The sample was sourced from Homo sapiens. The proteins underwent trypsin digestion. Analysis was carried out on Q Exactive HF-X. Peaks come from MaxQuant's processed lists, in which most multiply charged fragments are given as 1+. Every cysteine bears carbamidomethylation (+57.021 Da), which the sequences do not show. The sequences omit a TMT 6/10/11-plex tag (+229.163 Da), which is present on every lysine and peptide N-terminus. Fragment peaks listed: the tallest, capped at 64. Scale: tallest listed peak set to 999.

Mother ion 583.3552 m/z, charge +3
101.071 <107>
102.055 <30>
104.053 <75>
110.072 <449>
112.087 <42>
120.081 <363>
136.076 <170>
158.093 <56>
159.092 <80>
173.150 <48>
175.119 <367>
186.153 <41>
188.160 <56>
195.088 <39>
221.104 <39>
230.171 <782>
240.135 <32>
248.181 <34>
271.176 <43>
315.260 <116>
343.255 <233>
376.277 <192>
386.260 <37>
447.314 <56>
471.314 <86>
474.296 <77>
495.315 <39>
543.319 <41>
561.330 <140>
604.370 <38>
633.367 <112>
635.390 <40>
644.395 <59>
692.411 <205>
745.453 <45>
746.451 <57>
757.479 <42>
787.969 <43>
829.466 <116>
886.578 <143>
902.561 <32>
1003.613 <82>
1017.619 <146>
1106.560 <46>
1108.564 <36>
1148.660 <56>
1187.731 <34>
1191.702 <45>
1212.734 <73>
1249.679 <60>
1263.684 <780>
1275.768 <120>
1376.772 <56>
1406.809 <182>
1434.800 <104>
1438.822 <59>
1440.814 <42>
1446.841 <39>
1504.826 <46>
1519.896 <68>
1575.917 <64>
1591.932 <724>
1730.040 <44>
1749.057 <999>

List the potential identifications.
- LMSALTQLKER [firm, 99%]

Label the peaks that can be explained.
ion	m/z
y1	175.119
y5	902.561
y6	1003.613
y8	1187.731
b1	343.255
b2	474.296
b3	561.330
b5	745.453
y1-NH3	158.093
y3-NH3	644.395
y4-NH3	757.479
b3-H2O	543.319
a1	315.260
imm Q	101.071
imm E	102.055
imm M	104.053
imm R-NH3	112.087
cleaved tag	230.171

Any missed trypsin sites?
n = 1; after K9.